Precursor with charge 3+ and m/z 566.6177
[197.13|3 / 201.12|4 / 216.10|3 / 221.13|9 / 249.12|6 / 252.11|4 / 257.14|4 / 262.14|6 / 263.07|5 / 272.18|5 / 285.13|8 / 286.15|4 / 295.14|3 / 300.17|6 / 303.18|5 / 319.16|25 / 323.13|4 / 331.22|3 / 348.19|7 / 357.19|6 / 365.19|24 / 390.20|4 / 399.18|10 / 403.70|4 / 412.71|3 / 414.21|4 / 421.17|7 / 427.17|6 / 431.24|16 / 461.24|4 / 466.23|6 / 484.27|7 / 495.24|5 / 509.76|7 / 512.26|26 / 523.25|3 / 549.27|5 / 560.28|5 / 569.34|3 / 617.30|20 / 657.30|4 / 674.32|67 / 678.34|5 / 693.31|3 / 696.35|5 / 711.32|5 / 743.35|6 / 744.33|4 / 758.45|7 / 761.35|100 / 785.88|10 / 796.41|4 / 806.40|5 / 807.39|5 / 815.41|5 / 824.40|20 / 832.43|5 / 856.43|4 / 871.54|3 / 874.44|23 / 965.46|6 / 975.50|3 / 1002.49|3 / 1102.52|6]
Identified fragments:
y7: 761.35
y6: 674.32
b4: 512.26
b3: 365.19
y8: 874.44
y5: 617.30
b7: 824.40
y3: 431.24
int(NHF): 399.18
int(HF): 285.13
a4: 484.27
y7-H2O: 743.35
y4: 560.28
b6: 696.35
b6-H2O: 678.34
b7-H2O: 806.40
y2: 303.18
b4-NH3: 495.24
int(NH): 252.11
b7-H2O 2+: 403.70
int(HF-CO): 257.14
y7-NH3: 744.33
y8-H2O: 856.43
a7: 796.41
y6-NH3: 657.30
y2-NH3: 286.15
y3-NH3: 414.21
int(LS): 201.12
y9: 1002.49
int(SQ): 216.10
b7 2+: 412.71
Peptide: INHFPSQLSGGEQQR, probability 99%
PTMs: none
Chemical formula: C72H112N24O24
Monoisotopic mass: 1696.8281 Da
Backbone bonds with an ion: 10 of 14
Taxon: Chlorobaculum tepidum
Neutral mass: 1696.831 Da
Order taken from the database: I1-H3, P5-S6, Q14-R15

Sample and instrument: The sample derives from Chlorobaculum tepidum TLS. Digest: trypsin. Fragmented using HCD.